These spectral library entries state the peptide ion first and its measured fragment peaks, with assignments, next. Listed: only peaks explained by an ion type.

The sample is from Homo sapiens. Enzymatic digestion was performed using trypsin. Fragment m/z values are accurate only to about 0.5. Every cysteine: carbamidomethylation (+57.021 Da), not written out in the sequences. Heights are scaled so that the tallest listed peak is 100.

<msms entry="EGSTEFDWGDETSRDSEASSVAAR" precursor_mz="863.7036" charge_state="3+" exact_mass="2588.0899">
<masses>416.2 486.2 503.3 575.0 590.4 591.3 618.5 633.3 661.4 662.4 669.1 733.6 748.3 749.3 766.4 790.2 791.1 819.6 877.4 912.6 934.3 935.4 970.2 992.5 1043.7 1108.3 1158.8 1202.3</masses>
<heights>4 13 6 7 11 2 9 5 16 5 13 12 7 4 6 9 12 81 5 59 9 4 59 6 100 27 13 6</heights>
<ann>"y4" "b5-18 or y5-17" "y5" "y11^2+" "y6" "y6 isotope" "y12^2+" "b6-18" "y7" "y7 isotope" "y13^2+ or b12-18^2+" "y14^2+" "b7-18" "b7-18 isotope" "b7" "y8 or b14-18^2+" "y15^2+" "y16^2+" "y9" "y17^2+" "b8-18" "b8-18 isotope" "y18^2+" "y10" "y19^2+" "y20^2+" "y21^2+" "y22^2+"</ann>
</msms>
P(correct): 99%

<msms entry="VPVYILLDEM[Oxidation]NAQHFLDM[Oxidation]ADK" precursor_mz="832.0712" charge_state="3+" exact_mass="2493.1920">
<masses>431.2 459.4 480.4 572.5 573.4 586.5 641.9 653.6 685.5 708.5 727.1 791.4 799.3 849.1 905.5 962.1 1008.4 1018.5 1100.4 1149.6 1175.0 1198.1</masses>
<heights>9 7 11 33 6 6 11 18 27 12 19 53 66 57 52 99 20 49 100 43 12 14</heights>
<ann>"a4" "b4" "y4" "b5" "b5 isotope" "b10-18^2+" "y16^3+" "y11^2+" "b6" "y6" "y12^2+" "y13^2+" "y20^3+" "y14^2+" "y15^2+" "y16^2+" "b17^2+" "y17^2+" "y18^2+" "y19^2+" "b20^2+" "y20^2+"</ann>
</msms>
P(correct): 99%

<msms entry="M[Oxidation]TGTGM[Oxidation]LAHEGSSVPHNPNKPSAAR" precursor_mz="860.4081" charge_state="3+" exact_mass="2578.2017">
<masses>421.0 477.9 501.4 644.7 824.4 893.3 928.7 954.6 955.5 985.2 1166.4 1188.7 1189.6 1391.5</masses>
<heights>28 27 30 28 100 94 46 78 15 83 32 100 45 24</heights>
<ann>"y8^2+" "y9^2+" "y5" "y12^2+" "y16^2+" "y17^2+" "y18^2+" "y9" "y9 isotope" "y19^2+" "y23^2+" "y11" "y11 isotope" "b14"</ann>
</msms>
P(correct): 99%